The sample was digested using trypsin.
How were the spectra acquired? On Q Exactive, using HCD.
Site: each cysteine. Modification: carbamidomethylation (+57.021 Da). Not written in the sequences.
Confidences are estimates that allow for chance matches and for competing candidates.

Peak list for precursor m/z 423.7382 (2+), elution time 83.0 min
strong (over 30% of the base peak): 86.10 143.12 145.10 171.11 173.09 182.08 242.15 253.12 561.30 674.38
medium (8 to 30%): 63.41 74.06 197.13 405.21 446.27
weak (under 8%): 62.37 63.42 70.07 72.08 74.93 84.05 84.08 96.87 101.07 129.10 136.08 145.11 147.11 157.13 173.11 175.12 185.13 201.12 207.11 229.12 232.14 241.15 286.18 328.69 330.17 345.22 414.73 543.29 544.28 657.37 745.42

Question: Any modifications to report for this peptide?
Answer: None.

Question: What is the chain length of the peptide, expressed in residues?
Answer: It has 8 residues.

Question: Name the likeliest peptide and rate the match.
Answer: TALDTIGR (firm, 99%)

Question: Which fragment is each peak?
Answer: y1 (175.12) | y2 (232.14) | y3 (345.22) | y4 (446.27) | y5 (561.30) | y6 (674.38) | y7 (745.42) | b2 (173.09) | b3 (286.18) | y5-H2O (543.29) | y6-H2O 2+ (328.69) | a1 (74.06) | a2 (145.10) | precursor-H2O 2+ (414.73) | internal-IG-CO (143.12) | internal-AL-CO (157.13) | internal-IG (171.11) | internal-AL (185.13) | internal-LD-CO (201.12) | internal-LD (229.12) | internal-LDT (330.17) | immonium L/I (86.10)

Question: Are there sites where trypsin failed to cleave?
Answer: Missed sites: 0.